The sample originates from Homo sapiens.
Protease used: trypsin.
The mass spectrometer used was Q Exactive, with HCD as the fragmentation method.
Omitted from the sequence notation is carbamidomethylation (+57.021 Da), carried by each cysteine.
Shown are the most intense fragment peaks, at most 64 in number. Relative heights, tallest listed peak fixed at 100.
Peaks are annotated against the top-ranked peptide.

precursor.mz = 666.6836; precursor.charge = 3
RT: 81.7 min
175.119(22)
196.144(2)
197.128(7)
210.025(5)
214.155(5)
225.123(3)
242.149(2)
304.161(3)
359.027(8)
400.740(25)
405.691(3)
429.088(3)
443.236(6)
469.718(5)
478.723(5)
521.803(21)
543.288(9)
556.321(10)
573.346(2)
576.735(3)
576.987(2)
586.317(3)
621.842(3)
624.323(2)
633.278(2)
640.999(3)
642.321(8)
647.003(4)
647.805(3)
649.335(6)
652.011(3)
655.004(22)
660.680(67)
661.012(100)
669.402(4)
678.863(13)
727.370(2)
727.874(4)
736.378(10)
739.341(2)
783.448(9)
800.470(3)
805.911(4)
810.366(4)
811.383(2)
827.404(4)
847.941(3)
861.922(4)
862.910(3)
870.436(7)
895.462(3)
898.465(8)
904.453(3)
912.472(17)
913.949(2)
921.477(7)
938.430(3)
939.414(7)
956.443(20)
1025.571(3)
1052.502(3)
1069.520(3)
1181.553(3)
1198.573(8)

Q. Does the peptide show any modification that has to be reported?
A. Negative.

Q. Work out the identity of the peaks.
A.
- 175.119: y1+
- 214.155: a2+
- 225.123: b2-NH3+
- 242.149: b2+
- 304.161: y2+
- 400.740: y6++
- 405.691: b7-NH3++
- 443.236: y3-NH3+
- 469.718: b8-H2O++
- 478.723: b8++
- 521.803: y8++
- 543.288: y13+++
- 556.321: y4-NH3+
- 573.346: y4+
- 586.317: y9++
- 621.842: y10++
- 642.321: b5+
- 647.805: b11-H2O++
- 660.680: precursor-H2O+++
- 661.012: precursor-NH3+++
- 669.402: y5-NH3+
- 678.863: y11++
- 727.370: y12-H2O++
- 736.378: y12++
- 739.341: b6-NH3+
- 783.448: y6-NH3+
- 800.470: y6+
- 805.911: y13-NH3++
- 810.366: b7-NH3+
- 827.404: b7+
- 847.941: b14++
- 870.436: y14-NH3++
- 912.472: b15++
- 938.430: b8-H2O+
- 939.414: b8-NH3+
- 956.443: b8+
- 1025.571: y8-NH3+
- 1052.502: b9-NH3+
- 1069.520: b9+
- 1181.553: b10-NH3+
- 1198.573: b10+

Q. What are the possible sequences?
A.
- QLERDNAELENLIRER (99%)